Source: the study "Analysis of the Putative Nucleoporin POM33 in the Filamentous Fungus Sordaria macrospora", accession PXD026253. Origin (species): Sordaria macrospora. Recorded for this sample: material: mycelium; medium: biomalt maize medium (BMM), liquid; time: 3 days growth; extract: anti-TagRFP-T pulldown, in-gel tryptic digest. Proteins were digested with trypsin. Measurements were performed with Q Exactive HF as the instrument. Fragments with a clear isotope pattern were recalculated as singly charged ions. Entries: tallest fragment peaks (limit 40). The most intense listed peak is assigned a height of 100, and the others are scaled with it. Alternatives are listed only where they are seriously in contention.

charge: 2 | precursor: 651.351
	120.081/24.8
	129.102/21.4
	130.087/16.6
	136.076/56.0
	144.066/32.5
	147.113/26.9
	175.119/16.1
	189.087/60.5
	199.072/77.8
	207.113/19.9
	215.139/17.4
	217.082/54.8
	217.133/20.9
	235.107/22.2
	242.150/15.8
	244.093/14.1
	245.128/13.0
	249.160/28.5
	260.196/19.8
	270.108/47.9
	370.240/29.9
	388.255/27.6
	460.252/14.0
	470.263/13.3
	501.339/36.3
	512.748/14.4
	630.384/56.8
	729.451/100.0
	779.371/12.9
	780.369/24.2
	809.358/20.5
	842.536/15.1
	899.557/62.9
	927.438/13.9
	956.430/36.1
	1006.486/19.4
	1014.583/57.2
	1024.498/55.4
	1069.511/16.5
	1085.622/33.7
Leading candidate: DTADGLVEIQIK
Estimated confidence: very high
Calculated mass: 1300.6874 Da
Share of listed intensity explained: 64%
Backbone bonds with an ion: 10 of 11
Measured neutral mass: 1300.687 Da
Ions assigned:
	120.081/24.8 <unassigned>
	129.102/21.4 <y1-H2O>
	130.087/16.6 <y1-NH3>
	136.076/56.0 <unassigned>
	144.066/32.5 <unassigned>
	147.113/26.9 <y1>
	175.119/16.1 <unassigned>
	189.087/60.5 <a2>
	199.072/77.8 <b2-H2O>
	207.113/19.9 <unassigned>
	215.139/17.4 <unassigned>
	217.082/54.8 <b2>
	217.133/20.9 <unassigned>
	235.107/22.2 <unassigned>
	242.150/15.8 <internal IQ>
	244.093/14.1 <internal ADG>
	245.128/13.0 <unassigned>
	249.160/28.5 <unassigned>
	260.196/19.8 <y2>
	270.108/47.9 <b3-H2O>
	370.240/29.9 <unassigned>
	388.255/27.6 <y3>
	460.252/14.0 <unassigned>
	470.263/13.3 <internal VEIQ>
	501.339/36.3 <y4>
	512.748/14.4 <unassigned>
	630.384/56.8 <y5>
	729.451/100.0 <y6>
	779.371/12.9 <unassigned>
	780.369/24.2 <unassigned>
	809.358/20.5 <unassigned>
	842.536/15.1 <y7>
	899.557/62.9 <y8>
	927.438/13.9 <unassigned>
	956.430/36.1 <unassigned>
	1006.486/19.4 <unassigned>
	1014.583/57.2 <y9>
	1024.498/55.4 <b10-H2O>
	1069.511/16.5 <unassigned>
	1085.622/33.7 <y10>